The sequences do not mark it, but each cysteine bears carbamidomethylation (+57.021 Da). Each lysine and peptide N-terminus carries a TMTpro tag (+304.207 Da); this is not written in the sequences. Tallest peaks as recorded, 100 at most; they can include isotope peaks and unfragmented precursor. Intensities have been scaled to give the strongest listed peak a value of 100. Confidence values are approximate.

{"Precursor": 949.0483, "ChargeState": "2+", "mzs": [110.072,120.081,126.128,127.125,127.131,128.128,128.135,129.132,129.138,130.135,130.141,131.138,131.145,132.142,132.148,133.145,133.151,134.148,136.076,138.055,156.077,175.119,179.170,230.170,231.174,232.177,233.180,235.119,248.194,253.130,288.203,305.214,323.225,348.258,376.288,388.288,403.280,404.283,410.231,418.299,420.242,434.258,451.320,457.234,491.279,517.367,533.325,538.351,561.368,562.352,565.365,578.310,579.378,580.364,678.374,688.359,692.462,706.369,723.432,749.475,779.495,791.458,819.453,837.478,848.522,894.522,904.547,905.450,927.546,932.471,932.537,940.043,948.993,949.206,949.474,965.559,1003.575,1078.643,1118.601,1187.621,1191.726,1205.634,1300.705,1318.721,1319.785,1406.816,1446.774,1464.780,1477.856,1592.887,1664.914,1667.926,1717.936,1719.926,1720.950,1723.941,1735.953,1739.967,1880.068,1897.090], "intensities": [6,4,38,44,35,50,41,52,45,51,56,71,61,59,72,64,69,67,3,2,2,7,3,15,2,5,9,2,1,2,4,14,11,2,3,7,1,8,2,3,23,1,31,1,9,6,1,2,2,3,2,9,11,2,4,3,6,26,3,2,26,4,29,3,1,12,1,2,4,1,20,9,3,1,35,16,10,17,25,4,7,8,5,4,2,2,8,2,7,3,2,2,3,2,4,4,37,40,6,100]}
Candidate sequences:
#1 DASQILADSLQK - confident, 99%
Modified residues: only the fixed ones
Chemical formula: C70[13C]14H143N17[15N]4O27
Calculated mass: 1896.0813 Da
Explained intensity: 82%
Cleavages seen: 11 of 11
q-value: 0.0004
Taxon: Python bivittatus
Assignments:
- 126.128: reporter ion
- 127.125: reporter ion
- 127.131: reporter ion
- 128.128: reporter ion
- 128.135: reporter ion
- 129.132: reporter ion
- 129.138: reporter ion
- 130.135: reporter ion
- 130.141: reporter ion
- 131.138: reporter ion
- 131.145: reporter ion
- 132.142: reporter ion
- 132.148: reporter ion
- 133.145: reporter ion
- 133.151: reporter ion
- 134.148: reporter ion
- 305.214: whole tag
- 420.242: b1
- 451.320: y1
- 491.279: b2
- 561.368: y2-H2O
- 562.352: y2-NH3
- 578.310: b3
- 579.378: y2
- 678.374: a4
- 688.359: b4-H2O
- 692.462: y3
- 706.369: b4
- 779.495: y4
- 791.458: a5
- 819.453: b5
- 894.522: y5
- 904.547: a6
- 932.537: b6
- 940.043: p-H2O++
- 965.559: y6
- 1003.575: b7
- 1078.643: y7
- 1118.601: b8
- 1187.621: b9-H2O
- 1191.726: y8
- 1205.634: b9
- 1300.705: b10-H2O
- 1318.721: b10
- 1319.785: y9
- 1406.816: y10
- 1446.774: b11
- 1477.856: y11
- 1897.090: p

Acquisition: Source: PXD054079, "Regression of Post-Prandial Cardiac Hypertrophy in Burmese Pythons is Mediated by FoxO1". Species of origin: Python bivittatus. Sample conditions: material: heart ventricle tissue; mixed: pooled feeding timepoints (TMT multiplex). The protease used was trypsin. What were the spectra measured on? Q Exactive HF-X. The peak lists were processed by MaxQuant, which moves fragments of known charge to their 1+ m/z.